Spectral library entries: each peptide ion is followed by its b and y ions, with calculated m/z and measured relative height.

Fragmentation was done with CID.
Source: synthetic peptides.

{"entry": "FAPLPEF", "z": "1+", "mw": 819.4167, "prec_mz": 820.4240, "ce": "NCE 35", "mz": [392.182,429.250,505.266,526.302,602.318,655.345,673.356], "ab": [85,6,3,2,100,18,2], "annotation": ["y3","b4","y4","b5","y5","b6","y6"]}

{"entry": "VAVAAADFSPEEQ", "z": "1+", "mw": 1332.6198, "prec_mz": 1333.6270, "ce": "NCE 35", "mz": [405.162,483.293,502.214,589.246,598.320,736.315,745.388,832.420,851.342,922.379,929.473,993.416,1058.515,1064.453,1163.521,1187.558], "ab": [1,2,23,21,9,8,33,100,12,17,2,17,10,21,11,72], "annotation": ["y3","b6","y4","y5","b7","y6","b8","b9","y7","y8","b10","y9","b11","y10","y11","b12"]}

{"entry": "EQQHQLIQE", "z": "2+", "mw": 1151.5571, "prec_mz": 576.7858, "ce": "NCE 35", "mz": [258.108,262.117,276.119,382.688,389.203,439.230,448.235,502.287,503.259,512.265,523.226,630.346,651.284,764.369,767.405,877.453,895.463,1005.511,1023.522], "ab": [26,5,29,1,18,5,6,36,100,8,5,2,3,13,1,56,2,7,6], "annotation": ["b2","b4 2+","y2","b6 2+","y3","b7 2+","y7 2+","y4","b8 2+","y8 2+","b4","y5","b5","b6","y6","b7","y7","b8","y8"]}

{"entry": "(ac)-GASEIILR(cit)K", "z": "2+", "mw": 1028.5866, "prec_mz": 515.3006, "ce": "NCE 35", "mz": [147.113,258.108,265.687,304.198,322.229,387.151,417.282,430.266,442.248,465.785,500.235,530.366,613.319,643.450,726.403,772.493,883.488], "ab": [7,3,1,27,2,11,58,9,7,3,43,100,12,37,8,12,14], "annotation": ["y1","b3","y4 2+","y2","y5 2+","b4","y3","y7 2+","b8 2+","y8 2+","b5","y4","b6","y5","b7","y6","b8"]}

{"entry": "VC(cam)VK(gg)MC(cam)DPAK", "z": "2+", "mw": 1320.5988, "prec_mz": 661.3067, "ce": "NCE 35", "mz": [218.150,260.106,315.203,359.175,430.230,482.223,504.209,531.757,552.735,588.254,590.260,601.313,611.773,721.301,732.353,892.384,963.439,1007.411,1062.507,1104.464,1175.501,1222.538], "ab": [3,36,74,20,18,4,2,66,3,2,54,41,71,100,28,17,100,77,82,2,14,2], "annotation": ["y2","b2","y3","b3","y4","y7 2+","b7 2+","y8 2+","b8 2+","b9 2+","y5","b4","y9 2+","y6","b5","b6","y7","b7","y8","b8","b9","y9"]}

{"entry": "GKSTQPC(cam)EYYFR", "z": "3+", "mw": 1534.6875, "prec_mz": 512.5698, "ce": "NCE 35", "mz": [175.119,186.124,243.129,251.635,273.156,300.161,322.187,324.661,374.203,380.176,389.182,444.698,469.197,485.251,502.262,517.724,526.229,581.753,599.315,607.761,632.277,648.314,675.793,681.295,759.345,777.357,888.388,937.387,1034.440,1051.451], "ab": [4,5,2,3,1,2,21,14,9,14,3,38,6,80,100,53,16,13,3,5,3,65,18,3,9,53,7,17,8,1], "annotation": ["y1","b2","y3 2+","b5 2+","b3","b6 2+","y2","y4 2+","b4","b7 2+","y5 2+","b8 2+","y6 2+","y3","b5","y7 2+","b9 2+","y8 2+","b6","b10 2+","y9 2+","y4","y10 2+","b11 2+","b7","y5","b8","y6","y7","b9"]}

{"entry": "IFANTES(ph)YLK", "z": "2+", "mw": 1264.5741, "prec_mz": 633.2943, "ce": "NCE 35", "mz": [260.197,261.160,332.197,423.260,446.240,503.218,547.287,576.752,590.259,676.330,719.301,820.349,843.328,934.392,1005.429,1006.392,1119.476,1152.497], "ab": [3,42,18,7,9,5,8,16,21,4,9,11,1,30,100,38,7,9], "annotation": ["y2","b2","b3","y3","b4","y8 2+","b5","y9 2+","y4","b6","y5","y6","b7","y7","y8","b8","b9","y9"]}

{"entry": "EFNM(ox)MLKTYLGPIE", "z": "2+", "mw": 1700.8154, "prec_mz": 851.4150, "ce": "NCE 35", "mz": [261.145,358.197,391.161,415.219,506.236,528.303,538.197,582.820,587.767,656.338,669.237,672.820,691.366,713.359,721.346,777.888,782.321,786.894,792.414,910.416,920.509,1011.464,1033.593,1164.633,1174.527,1287.611,1311.669,1344.633,1425.712], "ab": [2,25,2,67,4,29,2,2,1,3,9,5,15,14,16,45,27,2,24,9,58,17,30,9,32,100,5,44,3], "annotation": ["y2","y3","b3","y4","b8 2+","y5","b4","y10 2+","b9 2+","y11 2+","b5","b11 2+","y6","y12 2+","b12 2+","b13 2+","b6","y13 2+","y7","b7","y8","b8","y9","y10","b9","b10","y11","b11","y12"]}

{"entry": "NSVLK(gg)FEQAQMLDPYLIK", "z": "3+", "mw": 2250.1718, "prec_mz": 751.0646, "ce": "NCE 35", "mz": [260.197,268.676,301.151,317.202,328.690,373.281,374.716,402.224,414.235,431.258,466.745,496.778,530.775,536.344,560.807,566.293,596.326,630.323,633.397,656.373,660.355,695.843,724.876,798.411,803.441,809.898,858.425,861.508,919.479,932.484,939.956,976.021,992.549,996.498,1025.556,1053.040,1060.542,1069.072,1120.607,1131.579,1191.644,1259.638,1319.703,1390.678], "ab": [6,2,32,2,2,8,4,2,17,3,3,4,4,5,14,39,6,24,100,38,19,29,9,37,18,28,5,69,63,17,7,74,48,18,53,13,16,4,11,8,6,4,2,1], "annotation": ["y2","y4 2+","b3","y5 2+","b5 2+","y3","y6 2+","b6 2+","b4","y7 2+","b7 2+","y8 2+","b8 2+","y4","y9 2+","b9 2+","y10 2+","b10 2+","y5","b5","y11 2+","b11 2+","y12 2+","y13 2+","b6","b13 2+","b14 2+","y7","y14 2+","b7","b15 2+","y15 2+","y8","b16 2+","y16 2+","b17 2+","b8","y17 2+","y9","b9","y10","b10","y11","b11"]}